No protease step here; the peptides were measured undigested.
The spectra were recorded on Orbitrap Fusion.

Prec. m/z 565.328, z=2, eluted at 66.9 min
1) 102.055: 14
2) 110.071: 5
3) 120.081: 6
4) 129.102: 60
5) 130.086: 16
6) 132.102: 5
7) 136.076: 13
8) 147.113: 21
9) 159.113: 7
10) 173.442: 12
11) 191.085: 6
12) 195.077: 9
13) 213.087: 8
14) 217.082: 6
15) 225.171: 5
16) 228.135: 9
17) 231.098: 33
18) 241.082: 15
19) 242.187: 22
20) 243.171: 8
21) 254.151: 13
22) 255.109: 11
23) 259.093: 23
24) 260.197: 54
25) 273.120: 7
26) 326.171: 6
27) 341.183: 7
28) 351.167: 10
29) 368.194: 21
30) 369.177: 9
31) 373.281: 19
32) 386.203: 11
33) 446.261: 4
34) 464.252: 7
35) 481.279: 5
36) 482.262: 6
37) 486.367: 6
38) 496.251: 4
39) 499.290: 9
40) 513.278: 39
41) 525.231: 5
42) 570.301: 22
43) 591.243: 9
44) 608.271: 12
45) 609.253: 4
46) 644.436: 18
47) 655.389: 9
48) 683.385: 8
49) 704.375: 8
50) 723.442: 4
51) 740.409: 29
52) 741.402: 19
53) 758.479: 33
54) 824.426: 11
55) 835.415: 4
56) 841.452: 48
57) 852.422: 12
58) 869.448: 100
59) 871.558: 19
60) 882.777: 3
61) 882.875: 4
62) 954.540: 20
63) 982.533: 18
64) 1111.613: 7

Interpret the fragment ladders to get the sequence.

Precursor (2+) at m/z 565.328: neutral mass 1128.641 Da.

y series from the C-terminal end, starting value H2O + H+ (19.018):
y1 132.102: +113.084 = L/I
y2 260.197: +128.095 = K
y3 373.281: +113.084 = L/I
y4 486.367: +113.086 = L/I
y6 644.436: +158.069 = a mass that would fit A + S, or G + T
y7 758.479: +114.043 = N
y8 871.558: +113.079 = L/I
From the last y ion to the whole peptide (MH+): 258.09 = a gap consistent with E + E

Result: <gap 258.09>LN<gap 158.069>LLKL, incomplete where a mass is shown. I and L are not distinguished.

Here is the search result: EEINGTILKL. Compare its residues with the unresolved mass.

Gap 258.09 -> EE (258.085)
Gap 158.069 -> GT (158.069)
Whole peptide: calculated 1128.639 Da, measured 1128.641.

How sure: 99%
Peak annotations:
y1+: 132.102
y2+: 260.197
y3+: 373.281
y4+: 486.367
y6+: 644.436
y7+: 758.479
y8+: 871.558
b2+: 259.093
y2-H2O+: 242.187
y2-NH3+: 243.171
b2-H2O+: 241.082
b5-H2O+: 525.231
a1+: 102.055
a2+: 231.098
internal NGT-H2O: 255.109
internal NGT: 273.120
internal INGT: 386.203
Probably mixed in: RIQDGLGELK, charge 2, m/z 564.82; its peaks: y1+ 147.113, y4+ 446.261, b4+ 513.278, b5+ 570.301, b6+ 683.385, b7+ 740.409, b8+ 869.448, b9+ 982.533